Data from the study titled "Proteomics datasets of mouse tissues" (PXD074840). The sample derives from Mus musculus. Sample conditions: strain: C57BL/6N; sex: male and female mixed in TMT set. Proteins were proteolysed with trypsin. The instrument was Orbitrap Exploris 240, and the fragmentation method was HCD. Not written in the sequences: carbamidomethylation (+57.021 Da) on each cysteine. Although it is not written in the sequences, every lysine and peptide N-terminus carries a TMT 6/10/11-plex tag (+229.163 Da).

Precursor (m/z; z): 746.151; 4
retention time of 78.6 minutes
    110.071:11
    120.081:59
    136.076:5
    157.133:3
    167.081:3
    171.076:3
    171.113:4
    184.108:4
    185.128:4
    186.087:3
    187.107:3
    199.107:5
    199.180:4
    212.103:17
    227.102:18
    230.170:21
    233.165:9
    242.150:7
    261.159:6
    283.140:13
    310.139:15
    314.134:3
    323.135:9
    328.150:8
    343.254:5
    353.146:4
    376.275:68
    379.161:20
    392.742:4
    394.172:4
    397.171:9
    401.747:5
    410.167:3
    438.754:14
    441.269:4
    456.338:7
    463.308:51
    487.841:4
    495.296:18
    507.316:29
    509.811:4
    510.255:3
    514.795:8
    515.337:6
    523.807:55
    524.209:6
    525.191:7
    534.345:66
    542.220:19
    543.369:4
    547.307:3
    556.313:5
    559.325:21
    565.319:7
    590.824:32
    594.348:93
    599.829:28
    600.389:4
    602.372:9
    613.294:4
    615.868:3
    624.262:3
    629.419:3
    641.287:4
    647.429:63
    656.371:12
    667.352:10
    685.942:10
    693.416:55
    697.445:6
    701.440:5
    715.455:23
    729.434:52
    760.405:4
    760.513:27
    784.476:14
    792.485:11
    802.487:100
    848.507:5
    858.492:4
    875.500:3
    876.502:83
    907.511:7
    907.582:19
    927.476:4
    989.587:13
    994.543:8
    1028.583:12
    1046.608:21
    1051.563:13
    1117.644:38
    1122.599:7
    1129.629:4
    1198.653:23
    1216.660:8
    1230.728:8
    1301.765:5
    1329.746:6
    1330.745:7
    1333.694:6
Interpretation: LISGEFIGALAMSEPNAGSDVVSMK 99%
Chemical formula: C125[13C]8H219N29[15N]2O41S2; Calculated mass: 2980.5655 Da; Share of listed intensity explained: 43%; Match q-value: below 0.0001; Protein match: Isovaleryl-CoA dehydrogenase, mitochondrial (Ivd, Q9JHI5); Taxon: Mus musculus; Order not shown by the fragments: M12-E14, P15-N16
Peak labels: 376.275 (y1), 507.316 (y2), 594.348 (y3), 693.416 (y4), 792.485 (y5), 907.511 (y6), 994.543 (y7), 1051.563 (y8), 1122.599 (y9), 1333.694 (y11), 667.352 (y11^2), 343.254 (b1), 456.338 (b2), 543.369 (b3), 600.389 (b4), 729.434 (b5), 876.502 (b6), 989.587 (b7), 1046.608 (b8), 1117.644 (b9), 1230.728 (b10), 1301.765 (b11), 858.492 (b6-H2O), 701.440 (a5), 848.507 (a6), 242.150 (int IGA), 283.140 (int PNA), 314.134 (int SEP), 542.220 (int PNAGSD), 120.081 (Imm-F), 230.170 (cleaved tag)
Probable second peptide in the scan: TLASLSPETSLFIIASK (3+, m/z 746.11): 463.308 (y2), 515.337 (b3), 534.345 (y3), 602.372 (b4), 647.429 (y4), 715.455 (b5), 760.513 (y5), 802.487 (b6), 907.582 (y6), 1028.583 (b8), 1129.629 (b9), 1216.660 (b10), 1329.746 (b11)